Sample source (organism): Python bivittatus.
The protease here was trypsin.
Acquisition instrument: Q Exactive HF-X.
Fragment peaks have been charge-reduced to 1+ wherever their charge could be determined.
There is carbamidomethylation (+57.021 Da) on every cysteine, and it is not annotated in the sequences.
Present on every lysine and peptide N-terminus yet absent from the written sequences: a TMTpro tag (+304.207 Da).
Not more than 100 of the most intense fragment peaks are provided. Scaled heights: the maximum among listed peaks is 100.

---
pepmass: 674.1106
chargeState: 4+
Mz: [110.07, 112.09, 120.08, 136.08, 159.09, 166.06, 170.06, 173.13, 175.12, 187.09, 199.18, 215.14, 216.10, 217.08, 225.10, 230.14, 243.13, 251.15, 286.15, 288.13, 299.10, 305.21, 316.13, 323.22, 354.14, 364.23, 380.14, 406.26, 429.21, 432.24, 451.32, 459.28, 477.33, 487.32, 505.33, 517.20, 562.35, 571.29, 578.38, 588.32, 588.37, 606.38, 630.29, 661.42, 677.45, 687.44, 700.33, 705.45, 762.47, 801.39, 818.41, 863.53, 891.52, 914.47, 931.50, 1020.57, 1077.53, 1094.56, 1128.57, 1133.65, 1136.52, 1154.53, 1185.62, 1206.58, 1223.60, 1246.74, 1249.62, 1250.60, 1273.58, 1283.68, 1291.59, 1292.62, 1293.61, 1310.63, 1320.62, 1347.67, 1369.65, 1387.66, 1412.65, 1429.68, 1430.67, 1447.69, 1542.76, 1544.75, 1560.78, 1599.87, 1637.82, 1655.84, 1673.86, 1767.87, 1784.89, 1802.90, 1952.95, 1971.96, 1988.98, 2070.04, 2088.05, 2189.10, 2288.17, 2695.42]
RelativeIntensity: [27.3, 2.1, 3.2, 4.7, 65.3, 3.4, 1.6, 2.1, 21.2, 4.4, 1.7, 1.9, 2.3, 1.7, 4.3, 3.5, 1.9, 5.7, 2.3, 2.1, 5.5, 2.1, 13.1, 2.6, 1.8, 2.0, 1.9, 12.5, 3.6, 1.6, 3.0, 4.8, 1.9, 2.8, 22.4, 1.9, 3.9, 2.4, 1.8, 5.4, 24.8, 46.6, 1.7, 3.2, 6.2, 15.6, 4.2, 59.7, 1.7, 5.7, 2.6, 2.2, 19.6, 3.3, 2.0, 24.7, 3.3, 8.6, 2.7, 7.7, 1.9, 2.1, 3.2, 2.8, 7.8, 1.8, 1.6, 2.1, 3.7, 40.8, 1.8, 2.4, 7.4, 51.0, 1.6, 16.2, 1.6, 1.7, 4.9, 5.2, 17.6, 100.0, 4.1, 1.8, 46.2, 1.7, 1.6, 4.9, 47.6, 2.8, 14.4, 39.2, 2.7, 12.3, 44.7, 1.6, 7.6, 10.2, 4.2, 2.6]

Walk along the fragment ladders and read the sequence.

For precursor m/z 674.1106 and charge 4+: neutral mass 2692.413 Da.

Reading the y ions from the C-terminus, with water plus a proton (19.018) as the start:
y1 175.12: +156.10 = R
y3 459.28: +284.16 = a mass that would fit Q + R
y4 588.32: +129.04 = E
y6 818.41: +230.09 = a mass that would fit E + T, or M + V
y7 931.50: +113.09 = L/I
y8 1094.56: +163.06 = Y
y9 1223.60: +129.04 = E
y10 1310.63: +87.03 = S
y11 1447.69: +137.06 = H
y12 1560.78: +113.09 = L/I
y13 1673.86: +113.08 = L/I
y14 1802.90: +129.04 = E
y15 1988.98: +186.08 = W
y16 2088.05: +99.07 = V
y17 2189.10: +101.05 = T
y18 2288.17: +99.07 = V
Going from the last y ion to the whole peptide (MH+): 405.25 = T with the terminal +304.21

b-ion series, N-terminus onward, starting at 1.007 (a proton):
b1 406.26: +405.25 = T with the terminal +304.21
b2 505.33: +99.07 = V
b3 606.38: +101.05 = T
b4 705.45: +99.07 = V
b5 891.52: +186.07 = W
b6 1020.57: +129.05 = E
b7 1133.65: +113.08 = L/I
b8 1246.74: +113.09 = L/I
b 1599.87: +353.13 = an unassigned stretch

Sequence with mass gaps: TVTVWELLHSEYL{230.09}E{284.16}R. Leu and Ile weigh the same, so both are written L.

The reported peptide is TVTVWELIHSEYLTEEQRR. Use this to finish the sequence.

230.09 Da is TE, whose residues add up to 230.090.
284.16 Da is QR, whose residues add up to 284.160.
The peptide's calculated mass is 2692.415 Da.

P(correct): 99%
Fragment annotation: 1447.69 = y11 | 159.09 = imm. W | 705.45 = b4 | 1310.63 = y10 | 1673.86 = y13 | 606.38 = b3 | 1560.78 = y12 | 1988.98 = y15 | 1802.90 = y14 | 110.07 = imm. H | 588.37 = b3-H2O | 1020.57 = b6 | 505.33 = b2 | 175.12 = y1 | 891.52 = b5 | 1430.67 = y11-NH3 | 687.44 = b4-H2O | 1784.89 = y14-H2O | 316.13 = internal WE | 406.26 = b1 | 1971.96 = y15-NH3 | 2189.10 = y17 | 1094.56 = y8 | 1223.60 = y9 | 1133.65 = b7 | 2088.05 = y16 | 1293.61 = y10-NH3 | 677.45 = a4 | 801.39 = y6-NH3 | 251.15 = internal IH | 588.32 = y4 | 1429.68 = y11-H2O | 1655.84 = y13-H2O | 459.28 = y3 | 136.08 = imm. Y | 225.10 = internal HS | 700.33 = y5-NH3 | 2288.17 = y18 | 1542.76 = y12-H2O | 429.21 = internal WEL | 230.14 = y3 2+ | 1077.53 = y8-NH3 | 914.47 = y7-NH3 | 1206.58 = y9-NH3 | 487.32 = b2-H2O | 818.41 = y6 | 1292.62 = y10-H2O | 571.29 = y4-NH3 | 286.15 = internal VW | 863.53 = a5 | 288.13 = internal WE-CO | 305.21 = cleaved tag | 112.09 = imm. R-NH3 | 931.50 = y7 | 364.23 = internal LIH | 380.14 = internal SEY | 215.14 = internal LT | 477.33 = a2 | 517.20 = internal HSEY | 243.13 = internal EL | 354.14 = internal HSE | 1246.74 = b8 | 578.38 = a3 | 1599.87 = b11 | 217.08 = internal SE | 2070.04 = y16-H2O